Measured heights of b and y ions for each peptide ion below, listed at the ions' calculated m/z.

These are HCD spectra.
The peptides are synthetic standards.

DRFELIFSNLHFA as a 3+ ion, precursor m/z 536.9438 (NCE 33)
237.123[3] "y2+", 272.135[2] "b2+", 274.627[3] "b4++", 301.158[1] "y5++", 331.169[1] "b5++", 344.674[1] "y6++",
374.182[26] "y3+", 387.711[1] "b6++", 418.208[8] "y7++", 419.204[3] "b3+", 461.245[1] "b7++", 474.751[1] "y8++",
487.266[6] "y4+", 504.761[1] "b8++", 548.246[46] "b4+", 601.309[11] "y5+", 618.325[1] "b10++", 661.330[100] "b5+",
688.341[29] "y6+", 774.414[42] "b6+", 835.410[25] "y7+", 921.483[3] "b7+", 948.494[1] "y8+", 1008.515[1] "b8+"

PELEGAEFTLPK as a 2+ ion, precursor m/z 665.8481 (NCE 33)
147.113[17] "y1+", 227.103[100] "b2+", 244.166[77] "y2+", 340.187[26] "b3+", 357.250[11] "y3+", 458.297[7] "y4+",
469.229[14] "b4+", 526.251[2] "b5+", 597.288[6] "b6+", 605.366[7] "y5+", 726.330[7] "b7+", 734.408[7] "y6+",
805.445[5] "y7+", 862.467[27] "y8+", 873.399[4] "b8+", 974.447[5] "b9+", 991.509[25] "y9+", 1104.594[29] "y10+",
1233.636[12] "y11+"

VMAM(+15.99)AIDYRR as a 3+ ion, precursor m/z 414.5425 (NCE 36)
175.119[100] "y1+", 231.116[8] "b2+", 247.645[95] "y3++", 397.219[34] "y6++", 494.283[10] "y3+", 506.256[9] "y8++",
609.310[12] "y4+", 793.432[7] "y6+"

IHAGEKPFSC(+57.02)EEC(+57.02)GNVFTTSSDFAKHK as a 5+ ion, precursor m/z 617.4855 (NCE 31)
147.113[22] "y1+", 242.156[3] "y4++", 251.150[74] "b2+", 284.172[33] "y2+", 315.690[4] "y5++", 318.677[2] "b6++",
322.187[21] "b3+", 367.203[2] "b7++", 379.209[3] "b4+", 412.267[7] "y3+", 416.719[4] "y7++", 419.529[4] "b11+++",
440.737[5] "b8++", 460.235[28] "y8++", 462.543[3] "b12+++", 483.304[9] "y4+", 484.253[8] "b9++", 508.251[16] "b5+",
510.759[49] "y9++", 561.283[100] "y10++", 564.269[23] "b10++", 605.931[11] "b16+++", 628.790[32] "b11++", 630.372[11] "y5+",
634.817[95] "y11++", 636.346[10] "b6+", 693.311[52] "b12++", 741.373[4] "y13++", 745.399[10] "y6+", 769.884[6] "y14++",
773.327[24] "b13++", 801.837[17] "b14++", 832.431[20] "y7+", 858.859[35] "b15++", 908.393[7] "b16++", 919.463[30] "y8+",
1020.511[20] "y9+", 1121.559[10] "y10+", 1268.627[3] "y11+", 1385.615[4] "b12+"

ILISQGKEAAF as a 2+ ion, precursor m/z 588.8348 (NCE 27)
166.086[38] "y1+", 227.175[100] "b2+", 237.123[14] "y2+", 308.160[1] "y3+", 340.259[11] "b3+", 375.693[2] "y7++",
419.209[3] "y8++", 427.292[5] "b4+", 435.258[3] "b8++", 437.203[1] "y4+", 470.777[5] "b9++", 475.751[8] "y9++",
506.295[3] "b10++", 532.293[3] "y10++", 555.350[3] "b5+", 565.298[4] "y5+", 612.372[2] "b6+", 622.320[26] "y6+",
740.466[1] "b7+", 750.378[13] "y7+", 837.410[75] "y8+", 869.509[6] "b8+", 940.546[16] "b9+", 950.494[58] "y9+",
1011.583[15] "b10+", 1063.578[8] "y10+"

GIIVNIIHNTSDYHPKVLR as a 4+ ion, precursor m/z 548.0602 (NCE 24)
171.113[12] "b2+", 175.119[1] "y1+", 284.197[8] "b3+", 383.265[2] "b4+", 456.774[12] "y7++", 489.588[2] "y12+++",
527.283[5] "y13+++", 602.992[40] "y15+++", 608.328[2] "y10++", 612.419[3] "y5+", 636.015[69] "y16+++", 665.349[2] "y11++",
673.709[100] "y17+++", 733.879[6] "y12++", 790.421[4] "y13++", 846.963[2] "y14++"

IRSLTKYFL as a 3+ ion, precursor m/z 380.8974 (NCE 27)
132.102[100] "y1+", 270.192[16] "b2+", 279.170[17] "y2+", 357.224[35] "b3+", 431.761[37] "b7++", 470.309[28] "b4+",
505.295[42] "b8++", 514.300[25] "y8++", 570.329[18] "y4+", 571.356[32] "b5+", 671.376[27] "y5+", 699.451[43] "b6+"

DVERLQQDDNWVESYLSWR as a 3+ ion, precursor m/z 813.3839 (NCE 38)
175.119[56] "y1+", 215.103[22] "b2+", 361.198[7] "y2+", 448.230[37] "y3+", 500.246[19] "b4+", 561.314[31] "y4+",
613.330[13] "b5+", 700.315[16] "b11++", 724.378[28] "y5+", 727.839[6] "y11++", 741.389[31] "b6+", 811.410[56] "y6+",
869.448[16] "b7+", 940.452[100] "y7+", 984.474[18] "b8+", 1039.521[49] "y8+", 1099.501[30] "b9+", 1213.544[65] "b10+"